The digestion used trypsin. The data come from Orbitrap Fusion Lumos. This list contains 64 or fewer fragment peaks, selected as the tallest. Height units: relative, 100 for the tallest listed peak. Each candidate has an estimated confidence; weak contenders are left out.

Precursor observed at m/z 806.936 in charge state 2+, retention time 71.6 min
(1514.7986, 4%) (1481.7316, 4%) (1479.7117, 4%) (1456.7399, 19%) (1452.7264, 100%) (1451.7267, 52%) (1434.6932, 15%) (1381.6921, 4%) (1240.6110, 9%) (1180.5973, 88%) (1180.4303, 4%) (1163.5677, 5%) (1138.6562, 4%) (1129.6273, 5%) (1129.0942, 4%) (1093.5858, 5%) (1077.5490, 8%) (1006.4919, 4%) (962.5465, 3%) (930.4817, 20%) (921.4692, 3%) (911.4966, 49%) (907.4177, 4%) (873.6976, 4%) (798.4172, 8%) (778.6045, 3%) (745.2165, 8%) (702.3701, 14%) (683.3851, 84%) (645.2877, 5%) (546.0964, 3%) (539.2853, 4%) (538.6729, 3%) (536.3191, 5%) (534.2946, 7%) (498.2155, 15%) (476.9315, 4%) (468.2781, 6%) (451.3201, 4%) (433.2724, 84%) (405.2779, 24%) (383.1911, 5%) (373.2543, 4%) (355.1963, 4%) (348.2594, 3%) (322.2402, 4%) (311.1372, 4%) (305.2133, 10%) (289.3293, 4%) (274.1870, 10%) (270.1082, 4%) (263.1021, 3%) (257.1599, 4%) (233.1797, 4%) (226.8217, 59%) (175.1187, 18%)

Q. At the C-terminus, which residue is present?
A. R, arginine.

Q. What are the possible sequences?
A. [+304.2071]-QPGDIDFYVVR (99%)

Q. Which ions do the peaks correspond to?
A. {"175.1187": "y1", "257.1599": "y2-NH3", "263.1021": "internal DF", "270.1082": "internal PGD", "274.1870": "y2", "305.2133": "whole tag", "311.1372": "internal FY", "373.2543": "y3", "383.1911": "internal PGDI", "405.2779": "a1", "433.2724": "b1", "498.2155": "internal PGDID", "536.3191": "y4", "645.2877": "internal PGDIDF", "683.3851": "y5", "702.3701": "b4", "798.4172": "y6", "911.4966": "y7", "930.4817": "b6", "1077.5490": "b7", "1163.5677": "y10-NH3", "1180.5973": "y10", "1240.6110": "b8"}

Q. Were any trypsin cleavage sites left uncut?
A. Zero.

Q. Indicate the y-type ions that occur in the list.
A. y1, y2, y3, y4, y5, y6, y7 and y10.